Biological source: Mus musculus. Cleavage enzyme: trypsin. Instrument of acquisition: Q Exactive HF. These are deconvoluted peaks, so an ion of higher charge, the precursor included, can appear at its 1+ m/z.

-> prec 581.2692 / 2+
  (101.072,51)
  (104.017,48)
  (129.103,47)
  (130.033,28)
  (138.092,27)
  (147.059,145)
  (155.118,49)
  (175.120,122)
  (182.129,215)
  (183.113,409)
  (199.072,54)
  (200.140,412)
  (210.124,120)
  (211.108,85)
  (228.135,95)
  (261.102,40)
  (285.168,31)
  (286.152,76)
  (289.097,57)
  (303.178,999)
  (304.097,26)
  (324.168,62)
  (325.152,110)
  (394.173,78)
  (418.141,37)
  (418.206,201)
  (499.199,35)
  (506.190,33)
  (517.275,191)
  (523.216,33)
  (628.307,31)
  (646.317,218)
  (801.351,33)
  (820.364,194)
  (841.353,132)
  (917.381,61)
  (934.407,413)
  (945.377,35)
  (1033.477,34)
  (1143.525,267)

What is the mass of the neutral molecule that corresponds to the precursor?
Using (m/z − 1.00728) × 2, the mass is 1160.524 Da.

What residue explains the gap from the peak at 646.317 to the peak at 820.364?
The match is cysteine (C) with propionamide: gap 174.047, residue mass 174.046.

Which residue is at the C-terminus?
Arginine, written R.

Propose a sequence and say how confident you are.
{"QVNC[Propionamide]EVDQR": "fairly high, 90%"}

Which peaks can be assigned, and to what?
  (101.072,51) [a(1)]
  (104.017,48) [?]
  (129.103,47) [?]
  (130.033,28) [?]
  (138.092,27) [?]
  (147.059,145) [?]
  (155.118,49) [?]
  (175.120,122) [y(1)]
  (182.129,215) [?]
  (183.113,409) [?]
  (199.072,54) [?]
  (200.140,412) [a(2)]
  (210.124,120) [b(2)-18]
  (211.108,85) [b(2)-17]
  (228.135,95) [b(2)]
  (261.102,40) [int NC[Propionamide]-28]
  (285.168,31) [y(2)-18]
  (286.152,76) [y(2)-17]
  (289.097,57) [int NC[Propionamide]]
  (303.178,999) [y(2)]
  (304.097,26) [int C[Propionamide]E]
  (324.168,62) [b(3)-18]
  (325.152,110) [b(3)-17]
  (394.173,78) [?]
  (418.141,37) [int NC[Propionamide]E]
  (418.206,201) [y(3)]
  (499.199,35) [b(4)-17]
  (506.190,33) [?]
  (517.275,191) [y(4)]
  (523.216,33) [?]
  (628.307,31) [y(5)-18]
  (646.317,218) [y(5)]
  (801.351,33) [?]
  (820.364,194) [y(6)]
  (841.353,132) [b(7)-18]
  (917.381,61) [y(7)-17]
  (934.407,413) [y(7)]
  (945.377,35) [?]
  (1033.477,34) [y(8)]
  (1143.525,267) [?]

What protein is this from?
Acetyl-CoA carboxylase 1 (Acaca, Q5SWU9), residues 1338 to 1346.

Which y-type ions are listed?
y1, y2, y3, y4, y5, y6, y7 and y8.

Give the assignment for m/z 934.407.
The ion observed at m/z 934.407 is y(7). It represents the last 7 residues (NCEVDQR), charge 1+.

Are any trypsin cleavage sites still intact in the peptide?
No, none.